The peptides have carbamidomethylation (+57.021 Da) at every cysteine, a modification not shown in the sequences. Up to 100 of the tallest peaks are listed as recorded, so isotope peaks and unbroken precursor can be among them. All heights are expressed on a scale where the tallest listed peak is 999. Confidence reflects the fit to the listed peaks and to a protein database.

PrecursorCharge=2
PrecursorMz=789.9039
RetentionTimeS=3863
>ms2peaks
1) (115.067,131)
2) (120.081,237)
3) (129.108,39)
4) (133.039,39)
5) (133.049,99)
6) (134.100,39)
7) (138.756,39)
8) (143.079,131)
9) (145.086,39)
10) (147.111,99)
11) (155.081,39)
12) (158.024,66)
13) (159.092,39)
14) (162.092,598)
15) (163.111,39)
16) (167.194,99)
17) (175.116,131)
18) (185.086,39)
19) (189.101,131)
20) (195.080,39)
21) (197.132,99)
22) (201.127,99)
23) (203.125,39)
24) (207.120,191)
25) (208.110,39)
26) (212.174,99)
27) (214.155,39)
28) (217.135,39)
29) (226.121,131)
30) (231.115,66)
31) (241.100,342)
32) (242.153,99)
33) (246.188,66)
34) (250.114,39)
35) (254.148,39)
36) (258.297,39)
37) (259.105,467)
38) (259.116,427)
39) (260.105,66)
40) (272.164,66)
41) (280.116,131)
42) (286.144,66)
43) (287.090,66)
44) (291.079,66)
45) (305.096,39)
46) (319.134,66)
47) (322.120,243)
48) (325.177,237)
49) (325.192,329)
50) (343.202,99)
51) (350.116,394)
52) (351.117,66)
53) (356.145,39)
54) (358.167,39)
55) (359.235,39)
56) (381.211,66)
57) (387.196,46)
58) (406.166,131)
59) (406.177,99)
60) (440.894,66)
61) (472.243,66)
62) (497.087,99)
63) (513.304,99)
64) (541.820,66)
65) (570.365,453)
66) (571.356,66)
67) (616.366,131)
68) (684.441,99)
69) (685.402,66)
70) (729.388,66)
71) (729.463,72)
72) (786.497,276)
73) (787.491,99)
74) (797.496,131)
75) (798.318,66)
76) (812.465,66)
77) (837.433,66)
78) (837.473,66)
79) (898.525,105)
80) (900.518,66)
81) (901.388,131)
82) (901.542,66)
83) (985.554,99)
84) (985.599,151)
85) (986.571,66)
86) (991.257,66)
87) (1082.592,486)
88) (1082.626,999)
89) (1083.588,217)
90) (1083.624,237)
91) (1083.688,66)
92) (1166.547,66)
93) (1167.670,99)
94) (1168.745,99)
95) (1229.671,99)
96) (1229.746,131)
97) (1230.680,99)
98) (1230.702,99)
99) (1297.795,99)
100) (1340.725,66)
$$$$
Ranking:
  [+42.0106]-FCFPSTLNPNLVK: 85%
Bond coverage: 8 of 12; Organism: Vitis vinifera
Identified fragments:
120.081 → immonium F
147.111 → y1
162.092 → a1
246.188 → y2
286.144 → internal-PST
322.120 → a2
325.192 → internal-LNP
350.116 → b2
351.117 → b2 13C
541.820 → y10^2+
570.365 → y5
797.496 → y7
898.525 → y8
985.554 → y9
986.571 → y9 13C
1082.626 → y10
1083.624 → y10 13C
1229.671 → y11
1230.680 → y11 13C

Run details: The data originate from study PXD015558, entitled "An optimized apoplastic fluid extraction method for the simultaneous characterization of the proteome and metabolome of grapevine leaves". Biological source: Vitis vinifera. The digestion used trypsin. The data come from TripleTOF 6600.